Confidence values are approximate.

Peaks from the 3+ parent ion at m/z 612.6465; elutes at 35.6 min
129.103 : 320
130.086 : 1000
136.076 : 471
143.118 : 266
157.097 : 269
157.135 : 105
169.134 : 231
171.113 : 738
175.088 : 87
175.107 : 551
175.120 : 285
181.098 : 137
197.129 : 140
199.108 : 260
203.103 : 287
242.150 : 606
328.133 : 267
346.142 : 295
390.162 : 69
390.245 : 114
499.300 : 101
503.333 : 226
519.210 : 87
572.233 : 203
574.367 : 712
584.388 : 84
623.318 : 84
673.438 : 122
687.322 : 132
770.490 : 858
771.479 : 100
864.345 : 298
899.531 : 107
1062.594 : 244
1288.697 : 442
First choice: TTPTM(ox)PEYEPVALSKR 99%
PTMs: oxidation on M5
Theoretical neutral mass: 1834.9135 Da
Matched intensity: 66%
Residues whose order the peaks leave open: P3-M5, P6-E7, S14-K15
Peak labels: y7 at 770.490; internal-VA at 171.113; y5 at 574.367; a2 at 175.107; imm(Y) at 136.076; y11 at 1288.697; internal-PTM(ox) at 346.142; b2 at 203.103; y1 at 175.120; internal-PTM(ox)-H2O at 328.133; internal-VA-CO at 143.118; internal-TP at 199.108; y9 at 1062.594; internal-PV-CO at 169.134; y4 at 503.333; internal-PV at 197.129; internal-TP-H2O at 181.098; y6 at 673.438; y3 at 390.245; y8 at 899.531; internal-PEYE at 519.210

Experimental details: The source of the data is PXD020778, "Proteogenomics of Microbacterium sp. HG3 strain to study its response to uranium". This sample is of Microbacterium sp. origin. Sample conditions: strain: HG3. Proteins were digested with trypsin. Mass spectrometer: Q Exactive HF.